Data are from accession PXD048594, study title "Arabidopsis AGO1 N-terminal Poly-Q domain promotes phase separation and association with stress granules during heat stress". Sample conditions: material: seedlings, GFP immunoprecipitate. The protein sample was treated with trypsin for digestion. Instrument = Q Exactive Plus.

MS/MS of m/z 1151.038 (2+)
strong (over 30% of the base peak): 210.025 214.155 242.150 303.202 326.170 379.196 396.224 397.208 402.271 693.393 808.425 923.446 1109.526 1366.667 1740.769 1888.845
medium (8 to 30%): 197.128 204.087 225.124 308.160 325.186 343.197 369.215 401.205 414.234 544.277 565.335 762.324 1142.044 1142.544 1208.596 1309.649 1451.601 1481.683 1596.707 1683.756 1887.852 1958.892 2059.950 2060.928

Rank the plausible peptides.
QLTAFGSDDGTVWDDGAYVGVK, 99%

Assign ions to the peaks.
y3+ at 303.20 | y4+ at 402.27 | y5+ at 565.34 | y7+ at 693.39 | y8+ at 808.43 | y9+ at 923.45 | y10+ at 1109.53 | y11+ at 1208.60 | y12+ at 1309.65 | y13+ at 1366.67 | y14+ at 1481.68 | y15+ at 1596.71 | y16+ at 1683.76 | y17+ at 1740.77 | y18+ at 1887.85 | y19+ at 1958.89 | b2+ at 242.15 | b3+ at 343.20 | b4+ at 414.23 | b2-NH3+ at 225.12 | b3-H2O+ at 325.19 | b3-NH3+ at 326.17 | b4-H2O+ at 396.22 | b4-NH3+ at 397.21 | b5-NH3+ at 544.28 | a2+ at 214.16 | precursor-H2O++ at 1142.04 | precursor-H2O++ M+1 at 1142.54 | y18+ M+1 at 1888.85

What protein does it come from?
PYK10-binding protein 1 (PBP1, O04314), residues 154 to 175.

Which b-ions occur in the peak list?
b2, b3 and b4.

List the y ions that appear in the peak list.
y3, y4, y5, y7, y8, y9, y10, y11, y12, y13, y14, y15, y16, y17, y18 and y19.

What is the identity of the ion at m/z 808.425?
The signal at m/z 808.425 corresponds to y8+, namely the last 8 residues (DGAYVGVK), charge 1+.